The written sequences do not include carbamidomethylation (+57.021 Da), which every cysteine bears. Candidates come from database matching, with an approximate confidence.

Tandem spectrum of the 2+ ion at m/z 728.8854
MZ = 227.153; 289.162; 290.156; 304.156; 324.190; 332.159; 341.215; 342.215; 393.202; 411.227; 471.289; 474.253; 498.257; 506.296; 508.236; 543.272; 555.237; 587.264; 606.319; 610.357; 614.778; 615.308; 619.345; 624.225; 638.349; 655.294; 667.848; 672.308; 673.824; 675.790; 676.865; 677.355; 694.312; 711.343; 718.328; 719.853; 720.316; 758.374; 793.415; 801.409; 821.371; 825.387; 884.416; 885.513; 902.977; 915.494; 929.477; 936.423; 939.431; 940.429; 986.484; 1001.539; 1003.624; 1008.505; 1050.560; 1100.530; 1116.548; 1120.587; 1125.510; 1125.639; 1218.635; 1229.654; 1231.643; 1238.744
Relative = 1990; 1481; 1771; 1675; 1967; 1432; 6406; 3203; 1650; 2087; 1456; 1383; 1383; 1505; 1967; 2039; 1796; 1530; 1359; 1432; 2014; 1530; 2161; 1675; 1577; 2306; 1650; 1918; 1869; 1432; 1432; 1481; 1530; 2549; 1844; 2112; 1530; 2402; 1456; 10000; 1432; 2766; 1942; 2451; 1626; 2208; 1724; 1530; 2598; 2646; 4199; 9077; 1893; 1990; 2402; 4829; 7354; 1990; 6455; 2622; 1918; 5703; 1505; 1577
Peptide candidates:
  NLLDSIDQSNLPK [0.99]
Modifications: none | Molecular formula: C62H105N17O23 | Matched intensity: 35% | Cleavages seen: 7 of 12 | Precursor neutral mass: 1455.756 Da
Interpreted peaks: 801.409: y7, 1001.539: y9, 1116.548: y10, 341.215: b3, 1229.654: y11, 1100.530: b10, 986.484: b9, 543.272: b5, 324.190: b3-17, 638.349: b6-18, 471.289: y4, 606.319: y11-18^2+

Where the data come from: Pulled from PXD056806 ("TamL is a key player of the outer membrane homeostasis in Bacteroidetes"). This sample is of Flavobacterium johnsoniae origin. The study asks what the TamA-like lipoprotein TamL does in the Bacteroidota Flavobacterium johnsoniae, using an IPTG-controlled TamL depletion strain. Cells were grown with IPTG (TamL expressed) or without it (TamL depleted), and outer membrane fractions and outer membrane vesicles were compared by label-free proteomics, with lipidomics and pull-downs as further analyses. Sample conditions: medium: CYE medium. Proteins were digested with trypsin. Spectra were acquired on timsTOF Pro.